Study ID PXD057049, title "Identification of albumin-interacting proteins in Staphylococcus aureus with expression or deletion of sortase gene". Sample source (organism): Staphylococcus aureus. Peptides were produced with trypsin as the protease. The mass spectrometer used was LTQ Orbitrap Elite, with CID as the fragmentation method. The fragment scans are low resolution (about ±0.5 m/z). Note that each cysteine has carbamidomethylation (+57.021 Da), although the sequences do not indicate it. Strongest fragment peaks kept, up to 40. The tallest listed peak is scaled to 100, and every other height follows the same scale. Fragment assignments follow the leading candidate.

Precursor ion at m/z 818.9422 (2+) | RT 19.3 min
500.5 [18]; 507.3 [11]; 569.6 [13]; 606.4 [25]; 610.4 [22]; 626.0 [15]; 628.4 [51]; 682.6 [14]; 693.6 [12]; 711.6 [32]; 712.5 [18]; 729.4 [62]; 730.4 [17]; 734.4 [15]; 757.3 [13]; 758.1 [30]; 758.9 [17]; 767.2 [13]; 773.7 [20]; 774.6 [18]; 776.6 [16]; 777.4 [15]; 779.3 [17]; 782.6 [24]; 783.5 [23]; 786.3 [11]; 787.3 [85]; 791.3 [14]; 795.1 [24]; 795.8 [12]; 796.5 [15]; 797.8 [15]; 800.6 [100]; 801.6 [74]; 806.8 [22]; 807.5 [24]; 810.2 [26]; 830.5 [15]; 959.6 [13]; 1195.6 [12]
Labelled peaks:
* 500.5 = y_4
* 807.5 = b_7
* 810.2 = prec-H2O++
* 830.5 = y_7
* 959.6 = y_8
* 1195.6 = y_10
Top hit: GRVEHVESNEILVR, highly likely
PTMs: none
Molecular formula: C69H117N23O23
Theoretical neutral mass: 1635.8693 Da
Error: +0.4 ppm
Cleavages seen: 4 of 13
From protein: DNA-directed RNA polymerase subunit beta (rpoB, Q932F8)
Residues: 679-692
Species: Staphylococcus aureus
Neutral mass: 1635.870 Da
Residues whose order the peaks leave open: G1-E4, H5-V6, S8-E10, I11-R14